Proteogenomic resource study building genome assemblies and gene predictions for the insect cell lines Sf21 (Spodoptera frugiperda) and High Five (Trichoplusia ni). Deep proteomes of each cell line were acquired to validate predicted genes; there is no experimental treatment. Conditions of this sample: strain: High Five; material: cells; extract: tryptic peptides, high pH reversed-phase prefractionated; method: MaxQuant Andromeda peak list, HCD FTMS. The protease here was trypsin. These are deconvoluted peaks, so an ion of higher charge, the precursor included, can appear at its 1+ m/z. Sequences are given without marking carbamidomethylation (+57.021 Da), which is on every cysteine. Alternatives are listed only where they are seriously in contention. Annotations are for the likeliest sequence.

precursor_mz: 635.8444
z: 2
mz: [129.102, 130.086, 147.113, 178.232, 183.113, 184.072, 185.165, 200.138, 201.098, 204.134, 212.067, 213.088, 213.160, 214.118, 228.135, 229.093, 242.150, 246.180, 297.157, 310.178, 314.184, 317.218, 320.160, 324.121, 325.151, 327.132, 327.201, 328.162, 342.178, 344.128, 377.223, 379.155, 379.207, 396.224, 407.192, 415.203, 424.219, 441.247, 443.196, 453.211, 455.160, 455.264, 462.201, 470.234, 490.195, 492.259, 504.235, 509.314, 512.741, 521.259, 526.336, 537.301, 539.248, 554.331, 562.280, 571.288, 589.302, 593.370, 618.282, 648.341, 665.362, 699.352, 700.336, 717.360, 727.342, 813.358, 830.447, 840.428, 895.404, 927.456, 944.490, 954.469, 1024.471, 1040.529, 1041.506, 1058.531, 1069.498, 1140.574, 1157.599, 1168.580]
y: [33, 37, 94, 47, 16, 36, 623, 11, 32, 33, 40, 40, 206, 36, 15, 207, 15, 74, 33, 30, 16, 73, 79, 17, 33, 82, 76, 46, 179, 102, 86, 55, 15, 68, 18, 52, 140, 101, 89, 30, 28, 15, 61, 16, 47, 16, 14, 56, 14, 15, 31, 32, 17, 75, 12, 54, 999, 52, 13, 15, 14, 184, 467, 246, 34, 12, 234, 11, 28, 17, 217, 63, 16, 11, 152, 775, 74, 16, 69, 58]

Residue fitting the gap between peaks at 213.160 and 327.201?
Subtraction gives 114.041, which matches the residue mass of asparagine (N) (114.043).

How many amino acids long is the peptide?
Number of residues: 11.

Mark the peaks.
y(5) 589.302; y(9) 1058.531; a(2) 185.165; y(6)-NH3 700.336; y(6) 717.360; y(7) 830.447; y(8) 944.490; internal NN 229.093; b(2) 213.160; internal NNI 342.178; y(9)-NH3 1041.506; b(4)-NH3 424.219; internal PN(+0.98)M 344.128; b(4) 441.247; y(1) 147.113; internal PN(+0.98)MV 443.196; y(3) 377.223; b(3) 327.201; b(5) 554.331; y(2) 246.180; y(10) 1157.599; internal VNN 328.162; internal PN(+0.98) 213.088; y(1)-NH3 130.086; internal VN 214.118; y(1)-H2O 129.102; internal NN-CO 201.098; b(5)-NH3 537.301; a(5) 526.336; b(3)-NH3 310.178; y(8)-NH3 927.456; internal NNIQ 470.234; y(10)-NH3 1140.574; y(9)-NH3^2 521.259; internal IQ 242.150; internal NI 228.135; b(6)-NH3 665.362; internal NI-CO 200.138

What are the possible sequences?
* LVNNIQPN(+0.98)MVK, probability 98%

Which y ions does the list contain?
y1, y2, y3, y5, y6, y7, y8, y9 and y10.

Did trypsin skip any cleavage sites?
The peptide contains none.

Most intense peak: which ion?
Assignment for m/z 589.302: y(5), i.e. the last 5 residues (PNMVK), charge 1+.